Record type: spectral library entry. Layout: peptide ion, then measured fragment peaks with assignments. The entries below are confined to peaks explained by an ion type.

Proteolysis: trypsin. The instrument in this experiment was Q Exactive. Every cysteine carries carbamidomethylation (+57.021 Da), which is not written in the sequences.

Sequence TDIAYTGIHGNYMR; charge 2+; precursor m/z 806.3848
136.076(12) (immonium Y)
175.119(15) (y_1)
185.128(21) (int IA)
217.082(22) (b_2)
235.108(6) (int AY)
300.155(4) (int DIA)
330.166(34) (b_3)
401.203(17) (b_4)
524.754(8) (y_9(2+))
597.281(4) (y_10-18(2+))
606.286(4) (y_10(2+))
640.288(38) (y_5)
777.348(66) (y_6)
890.428(15) (y_7)
930.424(6) (y_8-17)
947.451(62) (y_8)
1048.502(100) (y_9)
1193.544(7) (y_10-18)
1211.563(77) (y_10)
1282.603(53) (y_11)
Posterior probability: 0.99